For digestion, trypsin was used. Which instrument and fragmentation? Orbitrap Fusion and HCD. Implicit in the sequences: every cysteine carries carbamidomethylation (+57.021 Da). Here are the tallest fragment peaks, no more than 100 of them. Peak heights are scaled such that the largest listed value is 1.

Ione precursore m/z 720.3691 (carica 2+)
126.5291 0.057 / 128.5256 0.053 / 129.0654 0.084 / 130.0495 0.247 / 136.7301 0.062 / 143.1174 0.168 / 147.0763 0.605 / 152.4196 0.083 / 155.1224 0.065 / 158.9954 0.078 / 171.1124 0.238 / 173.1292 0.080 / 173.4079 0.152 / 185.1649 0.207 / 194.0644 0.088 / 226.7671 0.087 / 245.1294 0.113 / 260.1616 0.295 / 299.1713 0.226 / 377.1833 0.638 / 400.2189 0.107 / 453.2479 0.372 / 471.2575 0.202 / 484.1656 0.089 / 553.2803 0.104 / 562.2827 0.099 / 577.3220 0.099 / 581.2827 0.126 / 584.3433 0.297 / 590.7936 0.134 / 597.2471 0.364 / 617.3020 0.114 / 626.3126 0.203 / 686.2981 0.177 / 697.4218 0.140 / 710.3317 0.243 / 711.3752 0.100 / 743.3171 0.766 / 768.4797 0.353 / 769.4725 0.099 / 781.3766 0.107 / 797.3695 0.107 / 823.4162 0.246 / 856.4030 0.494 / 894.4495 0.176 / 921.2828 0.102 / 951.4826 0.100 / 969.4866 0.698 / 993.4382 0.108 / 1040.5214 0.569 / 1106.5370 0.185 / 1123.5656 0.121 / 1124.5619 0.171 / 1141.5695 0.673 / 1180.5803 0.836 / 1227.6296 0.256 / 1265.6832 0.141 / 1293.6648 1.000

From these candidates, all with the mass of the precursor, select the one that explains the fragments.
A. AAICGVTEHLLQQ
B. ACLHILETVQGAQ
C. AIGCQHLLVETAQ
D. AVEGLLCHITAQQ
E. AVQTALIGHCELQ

Pick E, AVQTALIGHCELQ.

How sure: 99%
Annotated peaks:
| m/z | ion |
|---|---|
| 129.07 | y1-H2O |
| 130.05 | y1-NH3 |
| 143.12 | a2 |
| 147.08 | y1 |
| 171.11 | b2 |
| 260.16 | y2 |
| 299.17 | b3 |
| 400.22 | b4 |
| 453.25 | b5-H2O |
| 471.26 | b5 |
| 484.17 | int GHCE |
| 562.28 | y10-H2O 2+ |
| 584.34 | b6 |
| 590.79 | b11 2+ |
| 626.31 | y11-H2O 2+ |
| 686.30 | y5 |
| 697.42 | b7 |
| 711.38 | prec-H2O 2+ |
| 743.32 | y6 |
| 856.40 | y7 |
| 951.48 | y8-H2O |
| 969.49 | y8 |
| 1040.52 | y9 |
| 1123.57 | y10-H2O |
| 1141.57 | y10 |
| 1180.58 | b11 |
| 1293.66 | b12 |